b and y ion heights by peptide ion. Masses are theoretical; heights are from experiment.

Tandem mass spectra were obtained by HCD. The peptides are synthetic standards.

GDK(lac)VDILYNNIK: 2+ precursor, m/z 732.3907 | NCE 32
147.113 40 y1
173.056 4 b2
260.197 5 y2
373.172 100 b3
374.240 10 y3
472.240 9 b4
488.283 13 y4
587.267 3 b5
651.346 26 y5
659.338 2 b11++
700.351 5 b6
764.430 33 y6
813.435 1 b7
877.514 10 y7
992.541 46 y8
1091.609 20 y9
1291.726 1 y10

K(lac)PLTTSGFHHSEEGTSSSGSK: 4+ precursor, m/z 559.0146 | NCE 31
147.113 85 y1
234.145 2 y2
256.658 15 b4++
291.166 36 y3
298.176 54 b2
378.198 73 y4
379.208 14 b7++
411.260 56 b3
465.230 91 y5
465.561 29 b12+++
511.890 12 y15+++
512.308 23 b4
527.583 10 b14+++
552.262 100 y6
561.265 15 b15+++
590.276 20 b16+++
613.356 5 b5
633.317 46 b11++
645.961 13 y19+++
653.310 37 y7
667.305 12 b19+++
710.332 58 y8
757.409 2 b7
762.360 21 b13++
767.332 28 y15++
790.871 84 b14++
839.374 22 y9
904.477 13 b8
911.896 13 y18++
1192.508 2 y12

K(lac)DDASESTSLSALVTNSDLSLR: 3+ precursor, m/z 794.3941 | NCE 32
175.119 39 y1
288.203 15 y2
302.177 5 y5++
316.150 26 b2
359.648 1 b6++
375.235 15 y3
431.177 22 b3
488.319 19 y4
497.204 8 b9++
502.214 7 b4
553.746 4 b10++
559.314 5 y10++
589.246 3 b5
597.262 3 b11++
603.346 9 y5
689.323 3 b13++
690.378 31 y6
718.289 16 b6
789.381 2 b15++
804.421 57 y7
805.321 10 b7
905.469 100 y8
906.369 8 b8
940.484 6 y18++
947.432 3 b18++
993.401 13 b9
1004.537 90 y9
1106.485 3 b10
1117.621 26 y10
1188.658 14 y11
1193.517 3 b11
1264.554 2 b12
1275.690 18 y12
1475.806 5 y14

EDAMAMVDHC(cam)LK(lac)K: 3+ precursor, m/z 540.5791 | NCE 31
147.113 100 y1
245.077 57 b2
316.114 26 b3
347.229 50 y2
460.313 17 y3
518.192 2 b5
587.291 5 y9++
863.327 1 b8
872.429 2 y6
971.498 2 y7

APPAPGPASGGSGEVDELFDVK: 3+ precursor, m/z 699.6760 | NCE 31
147.113 100 y1
169.097 77 b2
246.181 67 y2
266.150 47 b3
337.187 95 b4
361.208 50 y3
434.240 6 b5
482.753 9 y8++
491.261 24 b6
508.277 25 y4
547.274 9 y9++
575.785 2 y10++
588.314 16 b7
621.361 25 y5
659.351 31 b8
676.322 4 y13++
746.383 13 b9
750.403 35 y6
803.405 6 b10
803.883 4 y16++
860.426 10 b11
865.430 80 y7
880.921 33 y18++
916.439 5 y19++
947.458 10 b12
964.499 49 y8
1004.480 19 b13
1093.541 9 y9
1133.522 41 b14
1150.563 17 y10
1232.591 1 b15
1294.616 1 y12
1347.618 3 b16
1351.638 6 y13
1438.670 5 y14
1476.660 2 b17

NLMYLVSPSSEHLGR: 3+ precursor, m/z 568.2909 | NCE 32
175.119 42 y1
228.134 90 b2
232.140 24 y2
241.645 7 y4++
345.224 17 y3
349.683 2 y6++
359.175 52 b3
393.199 10 y7++
441.725 96 y8++
482.283 14 y4
485.241 100 y9++
522.238 7 b4
534.775 11 y10++
591.317 7 y11++
635.322 11 b5
672.849 9 y12++
679.824 3 b12++
698.358 15 y6
734.391 4 b6
738.369 5 y13++
785.390 17 y7
882.443 99 y8
969.475 94 y9
1068.543 28 y10
1181.627 6 y11
1344.691 3 y12

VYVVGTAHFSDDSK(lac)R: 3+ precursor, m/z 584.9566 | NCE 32
175.119 85 y1
263.139 100 b2
362.207 8 b3
375.235 27 y2
462.267 26 y3
532.244 54 y8++
577.294 12 y4
618.286 7 y10++
619.345 1 b6
646.797 72 y11++
692.321 4 y5
696.331 87 y12++
745.865 82 y13++
779.353 53 y6
827.397 28 y14++
926.421 48 y7
1063.480 24 y8
1134.517 1 y9
1235.565 1 y10
1292.587 8 y11
1391.655 4 y12

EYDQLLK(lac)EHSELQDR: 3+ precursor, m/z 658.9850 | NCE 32
175.119 33 y1
290.146 7 y2
293.113 4 b2
374.185 3 y6++
418.204 11 y3
442.715 14 y7++
507.236 15 y8++
531.289 15 y4
536.199 4 b4
546.266 3 b8++
607.294 88 y9++
649.283 1 b5
660.331 35 y5
663.836 100 y10++
720.378 36 y11++
747.363 38 y6
779.375 1 b12++
784.407 12 y12++
841.921 28 y13++
843.404 2 b13++
884.422 29 y7
923.453 5 y14++
1013.465 28 y8
1091.526 2 b8
1213.581 14 y9
1326.665 2 y10

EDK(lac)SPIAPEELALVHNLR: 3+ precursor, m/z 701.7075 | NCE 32
175.119 81 y1
245.077 10 b2
270.156 14 y4++
288.203 6 y2
371.685 1 b6++
402.246 13 y3
411.751 1 y7++
445.193 38 b3
468.293 2 y8++
520.251 9 b9++
532.225 16 b4
532.814 6 y9++
539.305 42 y4
584.772 13 b10++
629.278 11 b5
638.373 21 y5
645.862 100 y11++
676.833 1 b12++
681.380 61 y12++
737.922 10 y13++
742.362 3 b6
751.457 26 y6
786.449 51 y14++
822.494 32 y7
829.965 20 y15++
910.452 1 b8
935.578 8 y8
987.536 1 y17++
1039.494 4 b9
1064.621 11 y9
1168.537 8 b10
1193.664 3 y10
1281.621 1 b11
1290.716 47 y11
1352.658 1 b12
1361.754 11 y12
1474.838 1 y13

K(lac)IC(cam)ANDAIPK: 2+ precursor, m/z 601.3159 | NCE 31
147.113 55 y1
244.166 100 y2
314.207 25 b2
329.182 9 y6++
330.163 2 b5++
357.250 14 y3
428.287 8 y4
474.238 1 b3
501.258 6 y9++
528.263 2 b9++
543.314 7 y5
657.357 11 y6
728.394 10 y7
845.382 19 b7
958.466 1 b8

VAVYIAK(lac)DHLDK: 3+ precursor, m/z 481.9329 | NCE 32
147.113 85 y1
171.113 98 b2
262.140 13 y2
270.181 26 b3
375.224 15 y3
414.217 1 y6++
433.245 6 b4
449.735 22 y7++
466.758 1 b8++
506.277 30 y8++
512.283 10 y4
535.287 5 b9++
587.809 21 y9++
627.310 7 y5
637.343 16 y10++
649.343 100 b11++
827.426 15 y6
898.463 46 y7
1011.547 9 y8
1174.610 9 y9